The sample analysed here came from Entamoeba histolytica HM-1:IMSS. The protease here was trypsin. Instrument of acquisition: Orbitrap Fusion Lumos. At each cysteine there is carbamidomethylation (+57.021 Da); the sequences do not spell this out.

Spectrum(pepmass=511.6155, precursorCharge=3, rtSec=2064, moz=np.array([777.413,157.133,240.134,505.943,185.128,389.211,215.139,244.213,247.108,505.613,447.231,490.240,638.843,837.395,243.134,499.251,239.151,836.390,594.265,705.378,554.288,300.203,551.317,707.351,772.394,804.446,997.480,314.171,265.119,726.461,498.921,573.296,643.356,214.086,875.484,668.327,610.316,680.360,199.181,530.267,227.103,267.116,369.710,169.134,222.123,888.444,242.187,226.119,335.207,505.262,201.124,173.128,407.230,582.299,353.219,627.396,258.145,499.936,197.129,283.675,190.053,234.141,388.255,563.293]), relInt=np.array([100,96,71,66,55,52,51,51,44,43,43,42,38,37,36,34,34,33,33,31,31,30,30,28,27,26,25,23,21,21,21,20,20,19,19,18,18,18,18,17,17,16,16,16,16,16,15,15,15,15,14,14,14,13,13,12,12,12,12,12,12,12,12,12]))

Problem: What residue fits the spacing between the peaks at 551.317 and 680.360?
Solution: Between the peaks lies a gap of 129.043, matching glutamate (E), for which the residue mass is 129.043.

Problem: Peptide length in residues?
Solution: 13 residues long.

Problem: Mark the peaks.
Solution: 388.255 [y4] | 551.317 [y5] | 680.360 [y6] | 777.413 [y7] | 389.211 [y7²⁺] | 582.299 [y10²⁺] | 638.843 [y11²⁺] | 573.296 [b9²⁺] | 242.187 [y2-H2O] | 239.151 [b2-H2O] | 240.134 [b2-NH3] | 353.219 [b3-NH3] | 610.316 [b5-H2O] | 369.710 [b6-H2O²⁺] | 505.613 [precursor-H2O³⁺] | 505.943 [precursor-NH3³⁺]

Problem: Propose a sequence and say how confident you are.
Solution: QKLEEKPEYAGLK - firm
Probably mixed in: ALELM(ox)GQSR (2+, m/z 510.76): 185.128 [b2] | 314.171 [b3] | 447.231 [y4] | 594.265 [y5] | 707.351 [y6] | 836.390 [y7]